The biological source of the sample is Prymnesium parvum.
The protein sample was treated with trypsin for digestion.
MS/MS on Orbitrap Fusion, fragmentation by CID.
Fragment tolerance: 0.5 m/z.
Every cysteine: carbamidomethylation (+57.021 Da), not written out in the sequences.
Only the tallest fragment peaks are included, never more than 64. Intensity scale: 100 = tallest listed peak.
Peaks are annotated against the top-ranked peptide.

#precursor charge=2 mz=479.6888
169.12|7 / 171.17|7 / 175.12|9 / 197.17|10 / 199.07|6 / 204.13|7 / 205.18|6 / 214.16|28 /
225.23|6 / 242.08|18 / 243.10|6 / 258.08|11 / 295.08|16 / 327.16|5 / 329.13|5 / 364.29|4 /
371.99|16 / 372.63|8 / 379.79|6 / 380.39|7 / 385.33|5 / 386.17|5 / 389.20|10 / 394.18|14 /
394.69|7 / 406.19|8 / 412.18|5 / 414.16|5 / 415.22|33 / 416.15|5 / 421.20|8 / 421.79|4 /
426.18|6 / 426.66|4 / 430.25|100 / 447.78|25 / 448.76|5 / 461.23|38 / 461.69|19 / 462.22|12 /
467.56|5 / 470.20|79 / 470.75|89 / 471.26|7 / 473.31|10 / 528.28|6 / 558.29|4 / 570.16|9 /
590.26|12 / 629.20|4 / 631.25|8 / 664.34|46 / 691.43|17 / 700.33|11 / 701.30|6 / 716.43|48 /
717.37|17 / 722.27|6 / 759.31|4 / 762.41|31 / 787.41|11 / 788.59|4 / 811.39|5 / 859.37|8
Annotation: 204.13 -> y2 | 389.20 -> y4 | 664.34 -> y6 | 811.39 -> y7 | 295.08 -> b2 | 570.16 -> b4 | 470.75 -> parent-H2O 2+
Rank 1: FM(ox)CDQGGK
Est. probability: 95%
Elemental formula: C38H59N11O14S2
Calculated mass: 957.3684 Da
Precursor error: -5.6 ppm
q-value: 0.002
Precursor neutral mass: 957.363 Da
Order not shown by the fragments: C3-D4, Q5-G6, G7-K8